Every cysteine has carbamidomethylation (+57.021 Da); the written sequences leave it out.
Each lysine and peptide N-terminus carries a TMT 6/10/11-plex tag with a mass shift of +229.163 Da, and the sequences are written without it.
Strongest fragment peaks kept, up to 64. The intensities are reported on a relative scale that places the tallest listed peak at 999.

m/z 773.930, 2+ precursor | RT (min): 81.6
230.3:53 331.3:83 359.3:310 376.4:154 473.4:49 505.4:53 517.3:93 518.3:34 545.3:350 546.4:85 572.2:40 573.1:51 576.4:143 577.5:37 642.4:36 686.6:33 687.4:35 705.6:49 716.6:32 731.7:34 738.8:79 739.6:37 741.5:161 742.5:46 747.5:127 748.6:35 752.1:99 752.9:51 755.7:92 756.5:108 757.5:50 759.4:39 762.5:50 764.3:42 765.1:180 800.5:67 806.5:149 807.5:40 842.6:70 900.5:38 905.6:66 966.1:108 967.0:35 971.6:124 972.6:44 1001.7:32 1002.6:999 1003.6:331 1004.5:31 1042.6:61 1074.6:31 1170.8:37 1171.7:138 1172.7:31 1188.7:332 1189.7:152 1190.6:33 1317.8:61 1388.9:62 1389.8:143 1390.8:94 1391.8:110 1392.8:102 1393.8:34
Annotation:
376.4	y1 +K
505.4	y2 +E
576.4	y3 +A
806.5	y5 +TE
905.6	y6 +V
1002.6	y7 +P
1188.7	y8 +W
359.3	b1 +E
545.3	b2 +W
642.4	b3 +P
741.5	b4 +V
842.6	b5 +T
971.6	b6 +E
1042.6	b7 +A
687.4	y4-H2O
1170.8	y8-H2O
331.3	a1
517.3	a2
1171.7	b8 or y8-NH3
765.1	p-H2O++
546.4	b2 isotope
577.5	y3 isotope
742.5	b4 isotope
807.5	y5 isotope
972.6	b6 isotope
1003.6	y7 isotope
1189.7	y8 isotope
Possible sequences: {"EWPVTEAEK": "near certain, 99%"}
PTMs: only the fixed ones
Share of listed intensity explained: 66%
Bonds covered: 8 of 8
Protein match: Paraneoplastic antigen Ma2 (PNMA2, Q9UL42)
Protein positions: 194-202
Species: Homo sapiens
Precursor neutral mass: 1545.845 Da

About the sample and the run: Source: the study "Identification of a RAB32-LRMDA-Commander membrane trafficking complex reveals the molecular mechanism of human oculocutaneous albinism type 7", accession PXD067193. The biological source of the sample is Homo sapiens. Conditions of this sample: material: GFP-trap pulldown from cultured cells; treatment: GFP-trap pull-down; method: TMT 10plex, high-pH fractionated, SPS-MS3, Proteome Discoverer result file. Peptides were produced with trypsin as the protease. Fragmentation technique: CID. Fragments were measured at unit resolution, so match them within 0.5 m/z.